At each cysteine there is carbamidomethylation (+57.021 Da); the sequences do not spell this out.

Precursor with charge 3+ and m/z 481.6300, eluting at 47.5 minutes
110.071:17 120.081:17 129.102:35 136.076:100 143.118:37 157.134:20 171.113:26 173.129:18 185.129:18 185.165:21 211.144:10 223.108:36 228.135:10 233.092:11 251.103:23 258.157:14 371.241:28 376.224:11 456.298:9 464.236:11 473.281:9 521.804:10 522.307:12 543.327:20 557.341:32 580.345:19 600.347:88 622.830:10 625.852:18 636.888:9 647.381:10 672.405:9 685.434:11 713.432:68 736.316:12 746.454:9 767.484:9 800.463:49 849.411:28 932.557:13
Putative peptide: VAIVQSVKNKPLF 99%
Molecular formula: C68H115N17O17; Monoisotopic mass: 1441.8657 Da; Mass error: +1.7 ppm; Share of listed intensity explained: 19%; Bonds covered: 6 of 12; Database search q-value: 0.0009; Precursor neutral mass: 1441.868 Da; Residues the ladder does not order: V4-Q5, S6-V7, K8-K10, P11-F13
Peak labels:
143.118  a2
171.113  b2
580.345  y10^2
120.081  imm F
932.557  y8
522.307  y9-H2O^2+i
376.224  y3
521.804  y9-H2O^2
746.454  y6
672.405  y12^2
636.888  y11^2

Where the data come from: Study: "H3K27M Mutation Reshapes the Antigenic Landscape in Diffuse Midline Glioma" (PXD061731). The specimen is from Homo sapiens. The study asks how the H3K27M histone mutation shapes HLA class I peptide presentation in paediatric diffuse midline glioma. Patient-derived H3K27M-mutant cell lines and isogenic lines with the mutant allele knocked out were profiled by immunopeptidomics, basal and after IFN-gamma stimulation. This subset holds the untreated BT245 parental and knockout samples, each as two acetonitrile fraction pools. Conditions of this sample: strain: BT245; material: cells; genotype: H3K27M knockout (mutant H3F3A allele disrupted); health: diffuse midline glioma, H3K27-altered; treatment: untreated; medium: tumour stem medium; extract: HLA class I immunoprecipitation (W6/32). The peptides under study were measured in the absence of a protease digestion step. MS2 spectra: HCD, acquired on Orbitrap Exploris 480.